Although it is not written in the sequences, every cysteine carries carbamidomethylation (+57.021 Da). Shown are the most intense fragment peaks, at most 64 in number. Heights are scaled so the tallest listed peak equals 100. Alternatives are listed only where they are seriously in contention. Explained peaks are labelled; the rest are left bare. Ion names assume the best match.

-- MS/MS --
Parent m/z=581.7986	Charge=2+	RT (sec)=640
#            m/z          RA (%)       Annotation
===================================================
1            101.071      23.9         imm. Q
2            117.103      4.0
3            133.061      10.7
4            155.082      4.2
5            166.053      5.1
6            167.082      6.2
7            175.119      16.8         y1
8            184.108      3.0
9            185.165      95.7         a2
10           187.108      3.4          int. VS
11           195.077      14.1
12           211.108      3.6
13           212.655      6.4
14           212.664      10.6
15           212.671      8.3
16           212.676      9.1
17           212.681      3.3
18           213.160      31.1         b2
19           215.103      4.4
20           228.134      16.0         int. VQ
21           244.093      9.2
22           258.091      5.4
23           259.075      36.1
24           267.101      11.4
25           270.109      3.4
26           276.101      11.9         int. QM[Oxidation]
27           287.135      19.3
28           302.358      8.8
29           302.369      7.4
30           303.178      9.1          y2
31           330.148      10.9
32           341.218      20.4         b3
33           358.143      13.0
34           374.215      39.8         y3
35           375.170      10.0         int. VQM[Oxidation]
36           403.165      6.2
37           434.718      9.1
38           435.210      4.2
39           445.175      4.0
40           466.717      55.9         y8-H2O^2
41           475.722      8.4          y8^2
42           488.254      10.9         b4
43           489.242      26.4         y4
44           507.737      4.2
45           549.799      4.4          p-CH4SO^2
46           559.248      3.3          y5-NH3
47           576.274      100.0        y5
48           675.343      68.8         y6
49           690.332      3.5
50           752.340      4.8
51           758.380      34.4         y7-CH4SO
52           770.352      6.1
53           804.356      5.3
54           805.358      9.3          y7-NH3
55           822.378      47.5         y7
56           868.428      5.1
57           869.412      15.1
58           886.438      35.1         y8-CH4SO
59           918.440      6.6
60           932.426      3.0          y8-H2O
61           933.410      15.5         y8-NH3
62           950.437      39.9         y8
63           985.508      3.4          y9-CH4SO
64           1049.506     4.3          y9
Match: IVQM[Oxidation]VSDAQR
Posterior probability: 0.99
Modifications: oxidation on M4
Calculated monoisotopic mass: 1161.5812 Da
Mass error: +1.2 ppm
Explained intensity: 72%
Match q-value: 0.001
From protein: Copper-exporting P-type ATPase (copA, Q5ZWR1)
Order not fixed by the main ion series: none

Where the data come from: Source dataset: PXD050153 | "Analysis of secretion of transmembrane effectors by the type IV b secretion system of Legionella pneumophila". Sample origin: Legionella pneumophila. Digestion protease: trypsin. Mass spectrometer Q Exactive, fragmentation HCD.